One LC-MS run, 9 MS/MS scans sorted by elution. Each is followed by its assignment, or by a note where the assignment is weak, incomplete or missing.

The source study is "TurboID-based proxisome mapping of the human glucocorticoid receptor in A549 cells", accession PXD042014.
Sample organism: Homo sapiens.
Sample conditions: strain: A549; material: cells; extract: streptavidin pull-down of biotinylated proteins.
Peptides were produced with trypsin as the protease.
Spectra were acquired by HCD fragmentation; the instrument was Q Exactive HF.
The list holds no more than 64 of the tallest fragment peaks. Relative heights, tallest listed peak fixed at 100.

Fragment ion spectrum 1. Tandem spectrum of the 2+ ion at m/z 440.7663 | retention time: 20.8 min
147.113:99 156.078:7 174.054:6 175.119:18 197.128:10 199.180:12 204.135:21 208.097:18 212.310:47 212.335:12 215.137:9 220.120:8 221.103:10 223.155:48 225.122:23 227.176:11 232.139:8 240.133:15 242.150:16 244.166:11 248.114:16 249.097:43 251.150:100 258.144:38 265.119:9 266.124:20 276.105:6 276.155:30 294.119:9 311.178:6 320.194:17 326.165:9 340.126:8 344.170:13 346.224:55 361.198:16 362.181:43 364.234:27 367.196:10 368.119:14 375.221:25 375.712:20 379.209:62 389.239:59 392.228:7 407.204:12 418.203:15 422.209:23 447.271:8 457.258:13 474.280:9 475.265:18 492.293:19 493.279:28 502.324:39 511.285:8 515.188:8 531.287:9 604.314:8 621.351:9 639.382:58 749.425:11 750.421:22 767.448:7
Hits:
  LQHLLEK 99%
Molecular formula: C40H69N11O11
Organism: Homo sapiens
Order not fixed by the main ion series: none
Fragment assignments:
- 147.113: y1
- 199.180: LL-CO internal
- 223.155: HL-CO internal
- 225.122: b2-NH3
- 227.176: LL internal
- 242.150: b2
- 251.150: HL internal
- 258.144: y2-H2O
- 266.124: QH internal
- 276.155: y2
- 320.194: y5²⁺
- 361.198: b3-H2O
- 362.181: b3-NH3
- 364.234: HLL internal
- 375.221: y6-H2O²⁺
- 375.712: y6-NH3²⁺
- 379.209: b3
- 389.239: y3
- 474.280: b4-H2O
- 475.265: b4-NH3
- 492.293: b4
- 493.279: HLLE internal
- 502.324: y4
- 639.382: y5
- 749.425: y6-H2O
- 750.421: y6-NH3
- 767.448: y6

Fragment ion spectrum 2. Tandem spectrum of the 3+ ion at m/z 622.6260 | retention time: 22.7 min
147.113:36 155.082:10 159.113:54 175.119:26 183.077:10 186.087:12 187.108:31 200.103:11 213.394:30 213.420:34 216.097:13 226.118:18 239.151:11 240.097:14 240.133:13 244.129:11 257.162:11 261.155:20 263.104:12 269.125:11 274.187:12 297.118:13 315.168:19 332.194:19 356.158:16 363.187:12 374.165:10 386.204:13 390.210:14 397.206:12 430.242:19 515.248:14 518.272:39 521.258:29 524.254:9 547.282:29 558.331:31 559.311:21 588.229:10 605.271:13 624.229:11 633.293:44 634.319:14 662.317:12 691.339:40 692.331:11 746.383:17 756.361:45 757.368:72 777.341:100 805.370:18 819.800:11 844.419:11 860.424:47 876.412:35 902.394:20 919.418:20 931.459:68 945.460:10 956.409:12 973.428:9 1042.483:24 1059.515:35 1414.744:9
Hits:
  KQEEFDVANNGSSQANK 99%
Molecular formula: C76H120N24O31
Organism: Homo sapiens
Order not fixed by the main ion series: K1-Q2, S13-Q14
Fragment assignments:
- 147.113: y1
- 239.151: b2-H2O
- 240.133: b2-NH3
- 244.129: y2-NH3
- 257.162: b2
- 261.155: y2
- 315.168: y3-NH3
- 332.194: y3
- 374.165: SSQA internal
- 386.204: b3
- 515.248: b4
- 547.282: y5
- 634.319: y6
- 662.317: b5
- 691.339: y7
- 777.341: b6
- 876.412: b7
- 902.394: y9-NH3
- 919.418: y9
- 973.428: y10-NH3

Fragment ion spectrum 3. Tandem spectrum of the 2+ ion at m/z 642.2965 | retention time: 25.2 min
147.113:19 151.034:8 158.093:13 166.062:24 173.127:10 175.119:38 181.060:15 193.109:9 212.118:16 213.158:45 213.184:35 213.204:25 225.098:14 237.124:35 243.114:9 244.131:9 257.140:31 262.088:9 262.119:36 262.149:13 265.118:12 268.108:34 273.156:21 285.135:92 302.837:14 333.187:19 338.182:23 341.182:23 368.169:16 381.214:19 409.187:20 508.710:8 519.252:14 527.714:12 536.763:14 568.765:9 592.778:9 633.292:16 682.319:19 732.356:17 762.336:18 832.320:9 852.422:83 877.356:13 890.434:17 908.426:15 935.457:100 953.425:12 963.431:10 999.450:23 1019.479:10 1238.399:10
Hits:
  FHM(+15.99)GLYGETGR 99%
Molecular formula: C56H82N16O17S
Organism: Homo sapiens
Order not fixed by the main ion series: G4-L5, G7-E8, T9-G10
Fragment assignments:
- 158.093: y1-NH3
- 175.119: y1
- 257.140: a2
- 285.135: b2
- 333.187: y3
- 368.169: b3-CH4SO
- 519.252: y5
- 536.763: y10-CH4SO²⁺
- 568.765: y10²⁺
- 633.292: parent-H2O²⁺
- 682.319: y6
- 852.422: y8
- 935.457: y9-CH4SO
- 999.450: y9

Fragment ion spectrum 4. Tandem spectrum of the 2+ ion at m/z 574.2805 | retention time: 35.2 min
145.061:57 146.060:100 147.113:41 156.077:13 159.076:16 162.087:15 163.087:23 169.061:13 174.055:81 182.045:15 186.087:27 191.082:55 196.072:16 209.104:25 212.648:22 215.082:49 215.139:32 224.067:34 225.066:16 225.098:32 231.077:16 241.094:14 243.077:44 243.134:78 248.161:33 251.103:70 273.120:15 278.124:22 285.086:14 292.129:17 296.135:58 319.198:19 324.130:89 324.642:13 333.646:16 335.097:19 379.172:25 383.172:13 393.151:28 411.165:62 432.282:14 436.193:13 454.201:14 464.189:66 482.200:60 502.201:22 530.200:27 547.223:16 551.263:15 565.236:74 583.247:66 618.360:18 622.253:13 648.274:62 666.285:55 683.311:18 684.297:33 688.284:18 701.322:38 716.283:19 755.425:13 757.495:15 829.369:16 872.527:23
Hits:
  DYNHWLATK 90%
Molecular formula: C53H74N14O15
Organism: Homo sapiens
Order not fixed by the main ion series: D1-N3
Fragment assignments:
- 147.113: y1
- 248.161: y2
- 251.103: a2
- 319.198: y3
- 432.282: y4
- 530.200: b4
- 618.360: y5
- 688.284: a5
- 716.283: b5
- 755.425: y6
- 829.369: b6

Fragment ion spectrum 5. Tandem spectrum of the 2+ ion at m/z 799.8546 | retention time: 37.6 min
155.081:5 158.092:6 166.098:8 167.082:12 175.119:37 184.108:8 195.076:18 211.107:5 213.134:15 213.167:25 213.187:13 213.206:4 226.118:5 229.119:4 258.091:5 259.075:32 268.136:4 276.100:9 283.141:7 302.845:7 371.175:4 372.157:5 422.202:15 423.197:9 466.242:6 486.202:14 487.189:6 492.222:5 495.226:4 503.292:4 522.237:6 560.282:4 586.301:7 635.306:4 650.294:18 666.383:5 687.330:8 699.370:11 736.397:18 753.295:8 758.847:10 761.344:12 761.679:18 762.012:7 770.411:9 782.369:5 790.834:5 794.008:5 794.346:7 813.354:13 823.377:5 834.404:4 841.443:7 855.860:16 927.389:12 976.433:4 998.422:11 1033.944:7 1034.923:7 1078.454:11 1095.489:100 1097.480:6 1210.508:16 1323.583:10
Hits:
  QM(+15.99)LDPANYGTGMER 99%
Molecular formula: C65H103N19O24S2
Organism: Homo sapiens
Order not fixed by the main ion series: Q1-M2, G9-T10, G11-E13
Fragment assignments:
- 158.092: y1-NH3
- 175.119: y1
- 229.119: LD internal
- 258.091: b2-H2O
- 259.075: b2-NH3
- 276.100: b2
- 283.141: PAN internal
- 371.175: b3-H2O
- 372.157: b3-NH3
- 486.202: b4-H2O
- 487.189: b4-NH3
- 492.222: y4
- 650.294: y6
- 790.834: parent-H2O²⁺
- 813.354: y7
- 927.389: y8
- 998.422: y9
- 1078.454: y10-NH3
- 1095.489: y10
- 1210.508: y11
- 1323.583: y12

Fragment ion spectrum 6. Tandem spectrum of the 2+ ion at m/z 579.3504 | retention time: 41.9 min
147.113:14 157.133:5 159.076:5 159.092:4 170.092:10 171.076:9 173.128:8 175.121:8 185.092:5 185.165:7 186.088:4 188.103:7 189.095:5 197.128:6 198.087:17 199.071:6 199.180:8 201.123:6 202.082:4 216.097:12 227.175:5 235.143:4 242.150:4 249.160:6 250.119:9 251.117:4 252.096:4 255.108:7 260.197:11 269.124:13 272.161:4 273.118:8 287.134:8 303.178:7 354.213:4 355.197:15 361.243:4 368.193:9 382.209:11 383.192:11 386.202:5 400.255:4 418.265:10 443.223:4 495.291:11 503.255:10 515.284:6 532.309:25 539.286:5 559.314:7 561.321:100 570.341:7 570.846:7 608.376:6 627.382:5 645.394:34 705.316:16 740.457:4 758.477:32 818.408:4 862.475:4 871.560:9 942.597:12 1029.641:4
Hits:
  QSALLINGTLK 99%
Molecular formula: C51H92N14O16
Organism: Homo sapiens
Order not fixed by the main ion series: Q1-S2
Fragment assignments:
- 147.113: y1
- 159.076: SA internal
- 188.103: a2
- 198.087: b2-H2O
- 199.071: b2-NH3
- 199.180: LL-CO internal
- 216.097: b2
- 227.175: LL internal
- 255.108: NGT-H2O internal
- 260.197: y2
- 269.124: b3-H2O
- 272.161: SAL internal
- 273.118: NGT internal
- 287.134: b3
- 361.243: y3
- 382.209: b4-H2O
- 383.192: b4-NH3
- 386.202: INGT internal
- 400.255: y4-H2O
- 418.265: y4
- 495.291: b5-H2O
- 515.284: y5-NH3
- 532.309: y5
- 570.341: parent-H2O²⁺
- 570.846: parent-H2O²⁺ 13C
- 608.376: b6-H2O
- 627.382: y6-H2O
- 645.394: y6
- 758.477: y7
- 871.560: y8
- 942.597: y9

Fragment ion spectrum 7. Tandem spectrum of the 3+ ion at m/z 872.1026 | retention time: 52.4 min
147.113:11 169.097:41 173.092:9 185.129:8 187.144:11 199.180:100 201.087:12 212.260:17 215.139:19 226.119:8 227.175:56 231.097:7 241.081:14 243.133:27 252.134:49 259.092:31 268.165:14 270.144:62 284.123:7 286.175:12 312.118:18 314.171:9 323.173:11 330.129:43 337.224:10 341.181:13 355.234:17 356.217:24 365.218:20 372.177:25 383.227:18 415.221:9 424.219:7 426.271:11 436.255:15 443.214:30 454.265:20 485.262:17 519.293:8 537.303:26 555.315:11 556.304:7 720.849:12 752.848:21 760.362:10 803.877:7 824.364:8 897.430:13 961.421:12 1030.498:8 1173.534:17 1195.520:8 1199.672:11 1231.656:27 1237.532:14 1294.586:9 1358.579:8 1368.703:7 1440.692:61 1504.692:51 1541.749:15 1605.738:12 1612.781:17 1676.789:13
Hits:
  IIEEAPATIATPAVFEHM(+15.99)EQCAVK 90%
Molecular formula: C115H184N28O37S2
Organism: Homo sapiens
Order not fixed by the main ion series: P6-I9, P12-V14, F15-E16, M18-V23
Fragment assignments:
- 147.113: y1
- 199.180: a2
- 227.175: b2
- 252.134: PAT-H2O internal
- 268.165: PAV internal
- 270.144: PAT internal
- 286.175: ATI internal
- 312.118: EEA-H2O internal
- 330.129: EEA internal
- 341.181: APAT internal
- 356.217: b3
- 372.177: IEE internal
- 383.227: PATI internal
- 443.214: IEEA internal
- 454.265: PATIA internal
- 485.262: b4
- 555.315: PATIAT internal
- 556.304: b5
- 720.849: y13-CH4SO²⁺
- 752.848: y13²⁺
- 760.362: y7-CH4SO
- 824.364: y7
- 897.430: y8-CH4SO
- 961.421: y8
- 1173.534: y10-CH4SO
- 1237.532: y10
- 1440.692: y13-CH4SO
- 1504.692: y13
- 1541.749: y14-CH4SO
- 1605.738: y14
- 1612.781: y15-CH4SO
- 1676.789: y15

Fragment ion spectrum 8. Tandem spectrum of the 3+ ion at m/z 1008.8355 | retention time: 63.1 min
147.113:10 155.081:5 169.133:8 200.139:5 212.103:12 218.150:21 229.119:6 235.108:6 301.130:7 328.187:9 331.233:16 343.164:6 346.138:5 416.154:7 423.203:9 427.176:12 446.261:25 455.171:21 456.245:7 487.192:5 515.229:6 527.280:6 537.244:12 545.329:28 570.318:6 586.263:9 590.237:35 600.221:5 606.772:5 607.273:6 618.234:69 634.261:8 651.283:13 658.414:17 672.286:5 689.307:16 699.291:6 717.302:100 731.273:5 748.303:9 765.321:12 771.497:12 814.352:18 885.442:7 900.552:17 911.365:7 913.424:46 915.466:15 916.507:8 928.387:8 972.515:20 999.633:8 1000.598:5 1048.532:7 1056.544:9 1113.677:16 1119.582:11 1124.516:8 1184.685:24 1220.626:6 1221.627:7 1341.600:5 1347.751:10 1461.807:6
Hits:
  MADHYVPVPGGPNNNNYANVELIVDIAK 99%
Molecular formula: C134H206N36O42S
Organism: Homo sapiens
Order not fixed by the main ion series: M1-H4, P9-G11, P12-N15, A18-E21
Fragment assignments:
- 147.113: y1
- 155.081: PG internal
- 200.139: y2-H2O
- 212.103: PN internal
- 218.150: y2
- 229.119: VE internal
- 235.108: YA internal
- 301.130: HY internal
- 328.187: IVD internal
- 331.233: y3
- 343.164: NVE internal
- 416.154: DHY internal
- 427.176: a4
- 446.261: y4
- 455.171: b4
- 456.245: NVEL internal
- 487.192: ADHY internal
- 537.244: PGGPNN internal
- 545.329: y5
- 590.237: a5
- 600.221: b5-H2O
- 618.234: b5
- 658.414: y6
- 689.307: a6
- 699.291: b6-H2O
- 717.302: b6
- 771.497: y7
- 814.352: b7
- 913.424: b8
- 1056.544: y20²⁺
- 1124.516: b11
- 1184.685: y11
- 1347.751: y12
- 1461.807: y13

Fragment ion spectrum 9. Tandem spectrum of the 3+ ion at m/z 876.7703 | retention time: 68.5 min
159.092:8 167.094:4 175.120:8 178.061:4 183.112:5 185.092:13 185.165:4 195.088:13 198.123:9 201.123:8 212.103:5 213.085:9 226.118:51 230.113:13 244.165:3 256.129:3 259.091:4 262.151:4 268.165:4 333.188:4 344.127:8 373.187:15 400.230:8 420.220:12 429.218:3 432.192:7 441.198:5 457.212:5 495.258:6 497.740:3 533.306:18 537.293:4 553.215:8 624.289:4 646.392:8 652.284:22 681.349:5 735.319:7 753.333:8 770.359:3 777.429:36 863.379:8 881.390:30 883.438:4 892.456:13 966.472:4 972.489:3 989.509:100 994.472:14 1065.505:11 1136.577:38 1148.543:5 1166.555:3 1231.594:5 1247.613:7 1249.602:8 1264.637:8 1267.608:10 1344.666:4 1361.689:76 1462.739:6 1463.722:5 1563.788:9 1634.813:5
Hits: unassigned